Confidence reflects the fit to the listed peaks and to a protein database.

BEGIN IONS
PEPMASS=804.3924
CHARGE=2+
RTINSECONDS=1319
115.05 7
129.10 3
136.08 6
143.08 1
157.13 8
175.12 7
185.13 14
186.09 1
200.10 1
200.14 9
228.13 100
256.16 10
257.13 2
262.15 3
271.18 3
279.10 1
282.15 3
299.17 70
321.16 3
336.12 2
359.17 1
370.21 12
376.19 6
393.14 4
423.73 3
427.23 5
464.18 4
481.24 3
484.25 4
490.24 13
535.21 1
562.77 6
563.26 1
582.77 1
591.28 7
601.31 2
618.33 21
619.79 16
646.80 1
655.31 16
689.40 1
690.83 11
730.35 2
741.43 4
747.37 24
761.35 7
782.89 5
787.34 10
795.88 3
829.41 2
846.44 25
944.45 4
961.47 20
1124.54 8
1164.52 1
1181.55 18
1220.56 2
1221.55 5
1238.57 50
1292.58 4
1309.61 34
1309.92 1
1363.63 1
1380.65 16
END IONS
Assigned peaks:
175.12 y1 +R
262.15 y2 +S
376.19 y3 +N
490.24 y4 +N
618.33 y5 +K
747.37 y6 +E
846.44 y7 +V
423.73 y7^2
961.47 y8 +D
481.24 y8^2
1124.54 y9 +Y
562.77 y9^2
1181.55 y10 +G
591.28 y10^2
1238.57 y11 +G
619.79 y11^2
1309.61 y12 +A
655.31 y12^2
1380.65 y13 +A
690.83 y13^2
115.05 b1 +[Carbamyl]-A
228.13 b2 +L
299.17 b3 +A
370.21 b4 +A
427.23 b5 +G
484.25 b6 +G
359.17 y3-NH3
601.31 y5-NH3
730.35 y6-NH3
829.41 y7-NH3
1164.52 y10-NH3
582.77 y10-NH3^2
1220.56 y11-H2O
1221.55 y11-NH3
1292.58 y12-NH3
646.80 y12-NH3^2
1363.63 y13-NH3
200.14 a2
271.18 a3
795.88 precursor-NH3^2
143.08 internal AA
157.13 internal LA-CO
185.13 internal LA
186.09 internal AGG
200.10 internal AAG
256.16 internal LAA
257.13 internal AAGG
279.10 internal YD
336.12 internal GYD
393.14 internal GGYD
136.08 immonium Y
Sequence: [Carbamyl]-ALAAGGYDVEKNNSR (99%)
Mods: carbamylation on the N-terminus
Chemical formula: C66H106N22O25
Theoretical neutral mass: 1606.7699 Da
Error: +0.2 ppm
Matched intensity: 92%
Organism: Homo sapiens
Order taken from the database: none

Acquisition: The sample originates from Homo sapiens. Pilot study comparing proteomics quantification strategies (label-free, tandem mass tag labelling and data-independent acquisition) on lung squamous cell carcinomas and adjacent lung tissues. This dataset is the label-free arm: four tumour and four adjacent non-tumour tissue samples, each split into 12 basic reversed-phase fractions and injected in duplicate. Experimental condition: material: lung tissue; clinical group: adjacent non-tumor lung; method: label-free LC-MS/MS, Q Exactive, basic reversed-phase fractionation; fraction: bRPLC fraction 04. Digestion: trypsin. These are HCD spectra.